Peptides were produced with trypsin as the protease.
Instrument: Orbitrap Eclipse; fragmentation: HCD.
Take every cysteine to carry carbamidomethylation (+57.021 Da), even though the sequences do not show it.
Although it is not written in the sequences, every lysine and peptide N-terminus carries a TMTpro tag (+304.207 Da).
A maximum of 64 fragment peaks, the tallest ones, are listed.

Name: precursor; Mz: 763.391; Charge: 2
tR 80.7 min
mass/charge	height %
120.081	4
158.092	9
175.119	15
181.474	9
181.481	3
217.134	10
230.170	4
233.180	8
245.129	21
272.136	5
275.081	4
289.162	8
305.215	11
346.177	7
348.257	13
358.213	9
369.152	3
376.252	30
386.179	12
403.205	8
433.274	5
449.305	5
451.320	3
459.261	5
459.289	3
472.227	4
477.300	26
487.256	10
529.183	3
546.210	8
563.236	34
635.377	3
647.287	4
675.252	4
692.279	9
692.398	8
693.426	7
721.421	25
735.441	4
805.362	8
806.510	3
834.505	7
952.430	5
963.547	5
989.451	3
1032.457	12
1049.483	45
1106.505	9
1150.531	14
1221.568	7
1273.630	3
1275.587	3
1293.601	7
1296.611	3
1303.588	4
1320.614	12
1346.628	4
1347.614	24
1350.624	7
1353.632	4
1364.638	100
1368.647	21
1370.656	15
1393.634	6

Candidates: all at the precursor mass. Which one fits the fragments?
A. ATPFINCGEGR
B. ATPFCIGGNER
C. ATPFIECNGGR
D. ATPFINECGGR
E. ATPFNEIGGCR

Answer: C, ATPFIECNGGR.

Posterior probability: 99%
Assigned peaks: 120.081 F immonium | 158.092 y1-NH3 | 175.119 y1 | 217.134 int. PF-CO | 245.129 int. PF | 272.136 y3-NH3 | 275.081 int. CN | 289.162 y3 | 305.215 cleaved tag | 346.177 int. TPF | 348.257 a1 | 358.213 int. PFI | 376.252 b1 | 386.179 y4-NH3 | 403.205 y4 | 449.305 a2 | 459.261 int. TPFI | 459.289 b2-H2O | 477.300 b2 | 487.256 int. PFIE | 546.210 y5-NH3 | 563.236 y5 | 647.287 int. PFIEC | 675.252 y6-NH3 | 692.279 y6 | 693.426 a4 | 721.421 b4 | 805.362 y7 | 806.510 a5 | 834.505 b5 | 952.430 y8 | 963.547 b6 | 1032.457 y9-NH3 | 1049.483 y9 | 1150.531 y10